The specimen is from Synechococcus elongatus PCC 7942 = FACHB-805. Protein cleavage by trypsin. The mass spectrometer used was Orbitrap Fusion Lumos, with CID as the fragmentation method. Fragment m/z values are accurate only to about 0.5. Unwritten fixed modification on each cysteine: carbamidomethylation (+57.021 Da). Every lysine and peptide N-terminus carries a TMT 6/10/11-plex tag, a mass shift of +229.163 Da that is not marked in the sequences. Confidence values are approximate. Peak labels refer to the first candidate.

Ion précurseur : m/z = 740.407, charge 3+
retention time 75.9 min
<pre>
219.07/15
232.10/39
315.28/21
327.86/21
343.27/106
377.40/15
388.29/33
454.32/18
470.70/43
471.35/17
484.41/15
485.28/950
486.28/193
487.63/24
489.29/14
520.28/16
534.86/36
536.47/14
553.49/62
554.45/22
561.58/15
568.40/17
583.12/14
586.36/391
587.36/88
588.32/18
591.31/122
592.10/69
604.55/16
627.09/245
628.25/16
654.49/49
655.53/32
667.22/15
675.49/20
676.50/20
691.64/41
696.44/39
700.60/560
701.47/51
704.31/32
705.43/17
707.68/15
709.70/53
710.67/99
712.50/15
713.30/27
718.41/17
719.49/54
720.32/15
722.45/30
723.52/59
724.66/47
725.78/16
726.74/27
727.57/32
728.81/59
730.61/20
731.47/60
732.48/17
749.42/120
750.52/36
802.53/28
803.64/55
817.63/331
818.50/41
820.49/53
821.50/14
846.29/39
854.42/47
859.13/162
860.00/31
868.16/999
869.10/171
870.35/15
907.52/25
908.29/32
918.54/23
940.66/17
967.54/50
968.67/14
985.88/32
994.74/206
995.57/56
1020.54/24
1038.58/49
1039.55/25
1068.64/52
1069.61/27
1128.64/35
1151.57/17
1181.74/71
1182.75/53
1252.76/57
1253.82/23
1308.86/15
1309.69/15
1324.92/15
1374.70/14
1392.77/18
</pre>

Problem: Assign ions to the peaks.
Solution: y2 at 232.10, a1 at 315.28, b1 at 343.27, y4 at 388.29, y5 at 485.28, y5 iso1 at 486.28, b3 at 553.49, b3 iso1 at 554.45, y6 at 586.36, y6 iso1 at 587.36, b9++ at 591.31, b10++ at 627.09, b4 at 654.49, b11++ at 700.60, b5-H2O at 723.52, y7 at 749.42, y7 iso1 at 750.52, y8-H2O at 802.53, b13++ at 817.63, y8 at 820.49, y8 iso1 at 821.50, b14-H2O++ at 859.13, b14++ at 868.16, b15-H2O++ at 907.52, y9 at 967.54, y9 iso1 at 968.67, b17++ at 994.74, y10-H2O at 1020.54, y10 at 1038.58, y10 iso1 at 1039.55, b8 at 1068.64, b8 iso1 at 1069.61, y11 at 1151.57, b9 at 1181.74, b9 iso1 at 1182.75, b10 at 1252.76, b10 iso1 at 1253.82

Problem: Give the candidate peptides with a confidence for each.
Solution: LPLTSQAQLAM[+15.9949]AYTPGVGR
Chance of being right: 0.99

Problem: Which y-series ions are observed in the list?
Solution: y2, y4, y5, y6, y7, y8, y9, y10 and y11.

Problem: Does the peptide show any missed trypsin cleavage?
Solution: No missed sites.

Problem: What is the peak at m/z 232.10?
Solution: At m/z 232.10 the ion is y2, which denotes the last 2 residues (GR), charge 1+.

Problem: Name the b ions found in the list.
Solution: b1, b3, b4, b8, b9, b10, b11, b13, b14 and b17.